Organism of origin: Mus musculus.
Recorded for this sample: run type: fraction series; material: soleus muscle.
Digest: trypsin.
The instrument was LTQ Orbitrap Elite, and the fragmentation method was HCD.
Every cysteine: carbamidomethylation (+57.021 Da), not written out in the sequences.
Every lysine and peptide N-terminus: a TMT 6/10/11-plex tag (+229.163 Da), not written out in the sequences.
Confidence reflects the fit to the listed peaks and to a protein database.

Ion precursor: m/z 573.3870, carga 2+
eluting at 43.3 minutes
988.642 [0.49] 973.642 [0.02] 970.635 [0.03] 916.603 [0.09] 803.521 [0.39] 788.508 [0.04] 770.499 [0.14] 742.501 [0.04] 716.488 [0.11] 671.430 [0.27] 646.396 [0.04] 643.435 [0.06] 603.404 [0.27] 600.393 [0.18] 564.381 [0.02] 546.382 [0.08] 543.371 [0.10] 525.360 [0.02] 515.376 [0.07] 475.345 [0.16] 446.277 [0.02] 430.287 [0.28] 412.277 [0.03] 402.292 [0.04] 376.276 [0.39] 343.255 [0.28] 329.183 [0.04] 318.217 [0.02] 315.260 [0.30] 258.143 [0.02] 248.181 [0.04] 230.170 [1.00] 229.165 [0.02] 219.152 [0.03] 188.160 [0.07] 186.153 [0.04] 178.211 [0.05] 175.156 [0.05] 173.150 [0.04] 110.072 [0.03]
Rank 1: ISLGAVK
Match confidence: confident
PTMs: only the fixed ones; Calculated mass: 1144.7585 Da; Precursor mass error: +0.8 ppm; Bonds covered: 6 of 6; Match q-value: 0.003; Species: Mus musculus; Specificity: one end was not made by the enzyme; Order not shown by the fragments: none
Peak labels:
230.170  cleaved tag
258.143  SLG internal
315.260  a1
329.183  SLGA internal
343.255  b1
376.276  y1
402.292  a2
412.277  b2-H2O
430.287  b2
475.345  y2
515.376  a3
525.360  b3-H2O
543.371  b3
546.382  y3
564.381  p-H2O++
600.393  b4
603.404  y4
643.435  a5
671.430  b5
716.488  y5
742.501  a6
770.499  b6
803.521  y6